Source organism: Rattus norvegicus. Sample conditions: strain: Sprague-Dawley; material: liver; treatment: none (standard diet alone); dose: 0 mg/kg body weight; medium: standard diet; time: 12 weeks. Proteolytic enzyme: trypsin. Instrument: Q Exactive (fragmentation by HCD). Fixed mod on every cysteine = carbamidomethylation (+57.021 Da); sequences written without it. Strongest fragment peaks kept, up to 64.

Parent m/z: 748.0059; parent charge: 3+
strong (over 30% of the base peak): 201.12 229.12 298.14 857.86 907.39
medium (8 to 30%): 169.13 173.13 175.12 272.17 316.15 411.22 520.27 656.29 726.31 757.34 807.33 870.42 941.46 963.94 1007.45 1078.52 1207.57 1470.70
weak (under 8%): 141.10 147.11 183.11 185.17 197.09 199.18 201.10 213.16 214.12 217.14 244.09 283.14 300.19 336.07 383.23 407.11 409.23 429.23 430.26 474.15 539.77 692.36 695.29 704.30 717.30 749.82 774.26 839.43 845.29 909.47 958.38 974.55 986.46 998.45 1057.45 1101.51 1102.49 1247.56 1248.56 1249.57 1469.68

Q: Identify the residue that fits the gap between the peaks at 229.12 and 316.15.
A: The residue matching the gap of 87.03 is serine (S), residue mass 87.03.

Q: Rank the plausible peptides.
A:
- DLSLVTDCMEHALTSCHPR, almost certain, 99%

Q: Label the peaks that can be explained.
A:
m/z 175.12: y1
m/z 185.17: int(LV-CO)
m/z 201.12: a2
m/z 213.16: int(LV)
m/z 229.12: b2
m/z 272.17: y2
m/z 298.14: b3-H2O
m/z 300.19: int(SLV)
m/z 316.15: b3
m/z 407.11: int(DCM)
m/z 409.23: y3
m/z 411.22: b4-H2O
m/z 429.23: b4
m/z 539.77: y9^2
m/z 656.29: y5
m/z 749.82: y12^2
m/z 757.34: y6
m/z 807.33: y13^2
m/z 857.86: y14^2
m/z 870.42: y7
m/z 907.39: y15^2
m/z 941.46: y8
m/z 963.94: y16^2
m/z 998.45: y17-H2O^2
m/z 1007.45: y17^2
m/z 1078.52: y9
m/z 1207.57: y10

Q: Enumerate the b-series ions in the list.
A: b2, b3 and b4.

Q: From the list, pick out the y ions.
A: y1, y2, y3, y5, y6, y7, y8, y9, y10, y12, y13, y14, y15, y16 and y17.